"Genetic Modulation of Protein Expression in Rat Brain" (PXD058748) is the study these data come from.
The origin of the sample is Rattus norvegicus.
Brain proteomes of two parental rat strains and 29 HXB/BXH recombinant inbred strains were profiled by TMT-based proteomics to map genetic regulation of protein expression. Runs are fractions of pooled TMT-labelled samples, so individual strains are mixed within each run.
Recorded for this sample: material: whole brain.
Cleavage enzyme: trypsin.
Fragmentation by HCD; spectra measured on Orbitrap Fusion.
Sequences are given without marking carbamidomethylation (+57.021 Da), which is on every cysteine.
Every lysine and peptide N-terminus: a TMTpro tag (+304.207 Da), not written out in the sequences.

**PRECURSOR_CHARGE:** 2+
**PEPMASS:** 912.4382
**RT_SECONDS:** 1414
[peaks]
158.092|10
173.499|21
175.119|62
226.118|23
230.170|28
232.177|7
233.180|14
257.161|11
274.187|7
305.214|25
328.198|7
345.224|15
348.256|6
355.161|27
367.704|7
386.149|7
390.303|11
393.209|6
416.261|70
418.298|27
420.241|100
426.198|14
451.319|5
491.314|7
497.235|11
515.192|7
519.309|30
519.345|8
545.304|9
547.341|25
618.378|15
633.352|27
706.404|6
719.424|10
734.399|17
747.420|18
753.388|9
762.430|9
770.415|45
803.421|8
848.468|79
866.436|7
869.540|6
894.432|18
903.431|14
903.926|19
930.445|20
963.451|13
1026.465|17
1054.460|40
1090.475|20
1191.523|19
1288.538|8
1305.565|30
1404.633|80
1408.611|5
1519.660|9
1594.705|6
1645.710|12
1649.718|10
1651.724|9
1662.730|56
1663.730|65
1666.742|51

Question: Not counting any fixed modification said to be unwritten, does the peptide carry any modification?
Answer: No, none.

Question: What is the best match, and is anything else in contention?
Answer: DVNTCCPQEAAVR, firm, 99%

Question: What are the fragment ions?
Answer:
158.092 y1-NH3
175.119 y1
226.118 internal PQ
257.161 y2-NH3
274.187 y2
305.214 cleaved tag
328.198 y3-NH3
345.224 y3
355.161 internal PQE
386.149 internal CPQ
416.261 y4
420.241 b1
426.198 internal PQEA
491.314 a2
497.235 internal PQEAA
515.192 internal CPQE
519.309 b2
545.304 y5
633.352 b3
706.404 a4
734.399 b4
753.388 y7-NH3
770.415 y7
866.436 a5
894.432 b5
903.431 precursor-H2O++
903.926 precursor-NH3++
930.445 y8
1026.465 a6
1054.460 b6
1090.475 y9
1191.523 y10
1288.538 y11-NH3
1305.565 y11
1404.633 y12
1408.611 b9

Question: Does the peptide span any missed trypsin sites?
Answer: No.